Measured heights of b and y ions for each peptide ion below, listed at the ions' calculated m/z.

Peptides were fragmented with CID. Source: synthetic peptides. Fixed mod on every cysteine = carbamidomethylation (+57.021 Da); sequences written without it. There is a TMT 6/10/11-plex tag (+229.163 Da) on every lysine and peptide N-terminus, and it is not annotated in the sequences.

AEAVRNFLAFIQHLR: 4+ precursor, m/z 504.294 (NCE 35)
175.119, 2% y_1
213.135, 2% y_3²⁺
277.164, 1% y_4²⁺
288.203, 6% y_2
333.706, 6% y_5²⁺
378.732, 2% b_5²⁺
407.240, 6% y_6²⁺
425.262, 24% y_3
430.250, 3% b_2
435.753, 5% b_6²⁺
442.759, 2% y_7²⁺
509.288, 5% b_7²⁺
528.976, 5% y_13³⁺
553.320, 35% y_4
565.830, 14% b_8²⁺
576.325, 8% b_13³⁺
600.355, 1% b_4
601.348, 77% b_9²⁺
614.019, 3% b_14³⁺
666.405, 10% y_5
674.882, 100% b_10²⁺
731.424, 18% b_11²⁺
795.454, 11% b_12²⁺
813.473, 3% y_6
884.510, 1% y_7

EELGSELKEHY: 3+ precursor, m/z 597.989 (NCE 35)
319.140, 8% y_2
359.213, 1% b_1
403.224, 2% y_4²⁺
448.183, 3% y_3
459.766, 7% y_5²⁺
488.255, 5% b_2
524.287, 2% y_6²⁺
601.339, 1% b_3
652.856, 2% y_9²⁺
658.361, 5% b_4
672.892, 40% b_8²⁺
717.377, 1% y_10²⁺
737.414, 100% b_9²⁺
745.393, 3% b_5
805.441, 7% y_4
874.436, 10% b_6
918.525, 1% y_5
987.520, 2% b_7

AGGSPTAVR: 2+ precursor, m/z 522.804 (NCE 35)
175.119, 38% y_1
272.166, 1% y_5²⁺
274.187, 6% y_2
301.207, 23% b_1
344.193, 2% y_7²⁺
345.224, 7% y_3
358.229, 8% b_2
415.250, 15% b_3
446.272, 2% y_4
502.282, 53% b_4
543.325, 16% y_5
599.335, 1% b_5
630.357, 5% y_6
687.378, 12% y_7
700.383, 35% b_6
744.400, 61% y_8
771.420, 100% b_7
870.488, 67% b_8

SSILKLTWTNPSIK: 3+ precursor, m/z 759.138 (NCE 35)
317.202, 2% b_1
376.276, 19% y_1
404.234, 3% b_2
489.360, 10% y_2
494.334, 23% b_5²⁺
517.318, 6% b_3
537.811, 1% y_7²⁺
550.876, 23% b_6²⁺
576.392, 6% y_3
588.335, 1% y_8²⁺
601.400, 43% b_7²⁺
630.402, 5% b_4
644.877, 1% y_9²⁺
673.445, 65% y_4
694.439, 20% b_8²⁺
744.963, 30% b_9²⁺
787.488, 24% y_5
801.985, 100% b_10²⁺
823.506, 7% y_10²⁺
850.511, 4% b_11²⁺
880.048, 11% y_11²⁺
888.535, 22% y_6
894.027, 9% b_12²⁺
936.590, 5% y_12²⁺
950.569, 5% b_13²⁺
980.106, 7% y_13²⁺
987.660, 2% b_5
1074.615, 12% y_7
1100.744, 2% b_6
1175.662, 9% y_8
1201.792, 3% b_7
1288.746, 3% y_9
1488.919, 2% b_9
1602.962, 2% b_10

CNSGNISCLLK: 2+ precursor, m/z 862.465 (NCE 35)
376.276, 72% y_1
390.201, 19% b_1
489.360, 35% y_2
504.244, 18% b_2
591.276, 16% b_3
602.444, 21% y_3
648.297, 10% b_4
762.340, 100% b_5
849.507, 56% y_5
875.424, 29% b_6
962.456, 44% b_7
1076.634, 10% y_7
1122.487, 18% b_8
1133.655, 28% y_8
1220.687, 22% y_9
1235.571, 34% b_9
1334.730, 25% y_10
1348.655, 44% b_10

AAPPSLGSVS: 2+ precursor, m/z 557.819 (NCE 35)
372.244, 100% b_2
462.256, 33% y_5
653.382, 67% b_5
743.393, 100% y_8
766.466, 67% b_6
910.520, 67% b_8

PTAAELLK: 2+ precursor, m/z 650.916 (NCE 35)
327.223, 3% b_1
376.276, 100% y_1
428.271, 33% b_2
489.360, 68% y_2
499.308, 49% b_3
570.345, 52% b_4
602.444, 76% y_3
699.387, 65% b_5
731.486, 32% y_4
802.524, 46% y_5
812.472, 45% b_6
873.561, 22% y_6
925.556, 30% b_7
974.608, 6% y_7

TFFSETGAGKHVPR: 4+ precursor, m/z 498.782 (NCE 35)
175.119, 10% y_1
254.653, 4% y_4²⁺
272.172, 21% y_2
308.198, 3% y_6³⁺
331.218, 2% b_1
331.877, 4% y_7³⁺
350.884, 14% y_8³⁺
371.240, 6% y_3
384.566, 43% y_9³⁺
427.581, 11% y_10³⁺
433.282, 5% y_5²⁺
456.591, 22% y_11³⁺
461.793, 26% y_6²⁺
478.286, 44% b_2
505.614, 2% y_12³⁺
508.299, 8% y_4
525.822, 100% y_8²⁺
541.296, 15% b_11³⁺
554.637, 5% y_13³⁺
574.319, 32% b_12³⁺
576.346, 87% y_9²⁺
606.670, 12% b_13³⁺
625.355, 32% b_3
640.867, 27% y_10²⁺
684.383, 21% y_11²⁺
712.387, 14% b_4
742.911, 4% b_10²⁺
811.441, 1% b_11²⁺
841.429, 20% b_5
942.477, 2% b_6